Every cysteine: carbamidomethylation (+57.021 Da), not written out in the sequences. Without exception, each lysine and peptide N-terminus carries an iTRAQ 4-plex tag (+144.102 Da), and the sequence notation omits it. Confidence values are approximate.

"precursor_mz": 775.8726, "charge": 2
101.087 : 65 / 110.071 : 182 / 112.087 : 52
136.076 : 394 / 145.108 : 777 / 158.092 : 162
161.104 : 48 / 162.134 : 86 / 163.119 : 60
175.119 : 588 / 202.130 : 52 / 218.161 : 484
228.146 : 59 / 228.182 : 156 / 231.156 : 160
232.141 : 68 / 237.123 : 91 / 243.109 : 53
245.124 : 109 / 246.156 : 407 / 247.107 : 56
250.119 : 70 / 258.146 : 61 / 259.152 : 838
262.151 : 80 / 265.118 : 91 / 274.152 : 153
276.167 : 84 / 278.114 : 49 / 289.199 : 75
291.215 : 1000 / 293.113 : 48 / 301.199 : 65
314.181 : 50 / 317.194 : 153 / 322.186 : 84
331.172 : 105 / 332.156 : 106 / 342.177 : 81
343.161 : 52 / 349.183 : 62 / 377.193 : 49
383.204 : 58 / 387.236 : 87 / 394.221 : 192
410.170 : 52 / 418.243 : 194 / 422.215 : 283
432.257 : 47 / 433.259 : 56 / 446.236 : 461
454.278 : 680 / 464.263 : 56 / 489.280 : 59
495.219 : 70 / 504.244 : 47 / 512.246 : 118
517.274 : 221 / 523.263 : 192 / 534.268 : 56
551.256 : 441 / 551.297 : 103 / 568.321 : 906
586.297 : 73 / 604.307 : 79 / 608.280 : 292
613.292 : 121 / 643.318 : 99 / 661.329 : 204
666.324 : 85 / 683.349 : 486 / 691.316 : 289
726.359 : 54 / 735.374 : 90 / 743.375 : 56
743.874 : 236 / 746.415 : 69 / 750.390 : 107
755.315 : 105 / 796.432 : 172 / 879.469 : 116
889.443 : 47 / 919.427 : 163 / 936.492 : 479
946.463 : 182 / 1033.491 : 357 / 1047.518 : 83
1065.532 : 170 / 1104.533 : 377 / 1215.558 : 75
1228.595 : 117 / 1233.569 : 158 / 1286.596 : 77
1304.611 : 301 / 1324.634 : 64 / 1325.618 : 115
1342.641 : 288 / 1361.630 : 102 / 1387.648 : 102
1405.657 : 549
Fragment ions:
- imm(Y), 136.076
- intact tag, 145.108
- a1, 231.156
- b1, 259.152
- y1, 291.215
- int(IDN), 343.161
- a2, 394.221
- b2, 422.215
- y2, 454.278
- a3, 523.263
- b3, 551.256
- y3-NH3, 551.297
- y3, 568.321
- b4, 608.280
- y4-NH3, 666.324
- y4, 683.349
- b5-CH4SO, 691.316
- parent-CH4SO++, 743.874
- b5, 755.315
- y5, 796.432
- y6-CH4SO, 879.469
- b7-CH4SO, 919.427
- y7-CH4SO, 936.492
- y8-CH4SO, 1065.532
- y9-CH4SO, 1228.595
Candidates, best first: {"NYEGM[Oxidation]IDNYK": "99%"}
Modifications: oxidation on M5; Molecular formula: C62[13C]6H103N15[15N]2O22S; Monoisotopic mass: 1549.7326 Da; Precursor mass error: -1.3 ppm; Explained intensity: 47%; Bond coverage: 9 of 9; Organism: Mus musculus; Residues the ladder does not order: none

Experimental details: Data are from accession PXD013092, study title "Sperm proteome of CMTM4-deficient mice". Organism(s): Mus musculus. Sample details: material: sperm; itraq mix: Cmtm4 knockout and wild type. Digestion enzyme: trypsin. Spectra were acquired on Q Exactive.